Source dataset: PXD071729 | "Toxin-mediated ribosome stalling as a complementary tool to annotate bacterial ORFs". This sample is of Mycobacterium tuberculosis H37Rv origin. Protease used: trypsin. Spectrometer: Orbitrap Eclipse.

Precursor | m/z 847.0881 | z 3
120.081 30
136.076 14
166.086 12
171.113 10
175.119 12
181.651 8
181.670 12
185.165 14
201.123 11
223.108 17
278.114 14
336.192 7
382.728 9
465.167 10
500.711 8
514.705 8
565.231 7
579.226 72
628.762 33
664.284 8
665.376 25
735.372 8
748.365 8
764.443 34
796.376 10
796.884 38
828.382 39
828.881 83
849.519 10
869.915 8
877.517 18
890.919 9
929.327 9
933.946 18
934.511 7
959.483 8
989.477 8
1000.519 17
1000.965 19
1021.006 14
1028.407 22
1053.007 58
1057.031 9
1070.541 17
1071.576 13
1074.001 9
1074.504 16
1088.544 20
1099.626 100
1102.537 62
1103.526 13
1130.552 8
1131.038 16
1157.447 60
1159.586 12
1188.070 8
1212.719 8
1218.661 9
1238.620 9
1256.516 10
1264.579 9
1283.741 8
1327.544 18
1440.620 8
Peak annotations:
y10: 1099.63
b10++: 579.23
b20++: 1102.54
b10: 1157.45
b19++: 1053.01
b11++: 628.76
imm(F): 120.08
internal PSRPVQ: 665.38
b9: 1028.41
b12: 1327.54
y2: 223.11
y1: 166.09
b8++: 465.17
internal VA: 171.11
b11: 1256.52
b8: 929.33
b16++: 890.92
b13: 1440.62
b12++: 664.28
y11: 1212.72
y12: 1283.74
b9++: 514.71
y3: 336.19
Match: M[+15.9949]VDEHGEDVEVALPSRPVQVIGF
ID confidence: probable, 95%
Molecular formula: C111H175N29O37S
Monoisotopic mass: 2538.2424 Da
Precursor mass error: +0.0 ppm
Share of listed intensity explained: 49%
Bonds covered: 11 of 22
Organism: Mycobacterium tuberculosis
Specificity: one end was not made by the enzyme
Stretches of unproven order: M1-D8, P14-R16, P17-Q19